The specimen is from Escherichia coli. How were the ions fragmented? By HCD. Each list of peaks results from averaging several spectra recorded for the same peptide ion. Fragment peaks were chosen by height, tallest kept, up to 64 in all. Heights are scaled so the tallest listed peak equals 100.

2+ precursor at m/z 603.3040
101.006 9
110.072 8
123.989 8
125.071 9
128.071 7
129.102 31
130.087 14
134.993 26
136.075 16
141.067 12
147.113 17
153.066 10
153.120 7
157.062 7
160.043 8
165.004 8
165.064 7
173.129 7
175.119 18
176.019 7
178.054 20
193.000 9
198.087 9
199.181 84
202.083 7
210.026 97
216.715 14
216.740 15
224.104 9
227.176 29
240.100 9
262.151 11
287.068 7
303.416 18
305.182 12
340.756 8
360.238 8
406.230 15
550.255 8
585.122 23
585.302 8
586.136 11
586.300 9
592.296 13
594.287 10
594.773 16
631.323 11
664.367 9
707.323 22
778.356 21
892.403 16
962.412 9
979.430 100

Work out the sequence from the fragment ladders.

The neutral mass of the precursor (m/z 603.3040, 2+) is 1204.593 Da.

y ladder as read from the C-terminus, with water plus a proton (19.018) as the base:
y1 147.113: +128.095 = K
y3 305.182: +158.069 = perhaps A + S, or G + T (order unknown)
y4 406.230: +101.048 = T
y 592.296: +186.066 = perhaps W, or A + D, or E + G (order unknown)
y 707.323: +115.027 = D
y 778.356: +71.033 = A
y 892.403: +114.047 = N
y 979.430: +87.027 = S
Gap from the last y ion to MH+: 226.17 = a mass that would fit L/I + L/I

Sequence with mass gaps: [226.17]SNAD[186.066]T[158.069]K.

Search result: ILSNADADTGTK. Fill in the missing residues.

The gap of 226.17 is IL, calculated 226.168.
The gap of 186.066 is AD, calculated 186.064.
The gap of 158.069 is GT, calculated 158.069.
Its calculated mass is 1204.594 Da, and the precursor gives 1204.593.

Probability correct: 99%
Interpreted peaks: 129.10 y1-18 | 130.09 y1-17 | 147.11 y1 | 199.18 a2 | 202.08 internal-SN | 227.18 b2 | 305.18 y3 | 406.23 y4 | 592.30 y6 | 707.32 y7 | 778.36 y8 | 892.40 y9 | 962.41 y10-17 | 979.43 y10